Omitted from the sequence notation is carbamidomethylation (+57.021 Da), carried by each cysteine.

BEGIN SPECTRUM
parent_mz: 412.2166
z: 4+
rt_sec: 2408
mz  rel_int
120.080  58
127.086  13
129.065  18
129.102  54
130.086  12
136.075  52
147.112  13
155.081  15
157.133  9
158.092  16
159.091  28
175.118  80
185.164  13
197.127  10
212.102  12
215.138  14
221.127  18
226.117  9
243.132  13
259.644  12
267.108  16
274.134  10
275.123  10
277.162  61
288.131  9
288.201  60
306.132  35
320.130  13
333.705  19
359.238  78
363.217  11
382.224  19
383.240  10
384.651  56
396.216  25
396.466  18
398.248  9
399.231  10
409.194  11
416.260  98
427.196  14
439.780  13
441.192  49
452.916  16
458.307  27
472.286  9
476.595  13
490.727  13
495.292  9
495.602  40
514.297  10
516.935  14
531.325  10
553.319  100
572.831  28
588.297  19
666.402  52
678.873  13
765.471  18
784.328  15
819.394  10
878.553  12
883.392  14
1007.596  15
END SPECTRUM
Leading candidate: PGAM[+15.9949]EHELVLHQLR - 0.90; P[+15.9949]GAMEHELVLHQLR - 0.10
Mods: oxidation on M4 | Intensity explained: 58% | Cleavages seen: 12 of 13 | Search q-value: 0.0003 | Residues the ladder does not order: M4-E5
Ions assigned, taking the likeliest candidate:
ion	m/z
y1	175.118
y2	288.201
y3	416.260
y4	553.319
y4²⁺	277.162
y5	666.402
y5²⁺	333.705
y6	765.471
y6²⁺	383.240
y7	878.553
y7²⁺	439.780
y8	1007.596
y9²⁺	572.831
y9³⁺	382.224
y13³⁺	516.935
b2	155.081
b3	226.117
b6²⁺	320.130
b7²⁺	384.651
b8²⁺	441.192
b9²⁺	490.727
y1-NH3	158.092
y3-H2O	398.248
y3-NH3	399.231
y8-H2O²⁺	495.292
a2	127.086
p-CH4SO⁴⁺	396.216
GA internal	129.065
EL-CO internal	215.138
EL internal	243.132
EH internal	267.108
p-CH4SO⁴⁺ 13C	396.466

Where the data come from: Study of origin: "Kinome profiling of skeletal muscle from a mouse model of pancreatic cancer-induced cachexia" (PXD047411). The analysed material came from Mus musculus. The study examines how pancreatic cancer-induced cachexia changes the active kinome of skeletal muscle. Mice received orthotopic pancreatic cancer cells or a sham surgery. Quadriceps muscle was collected when tumour-bearing mice showed cachexia and was profiled by kinase inhibitor bead enrichment and LC-MS/MS. Recorded for this sample: strain: C57BL/6J; material: quadriceps muscle; extract: multiplexed kinase inhibitor bead enrichment. Protease: trypsin. Recorded with HCD fragmentation (instrument: Q Exactive HF).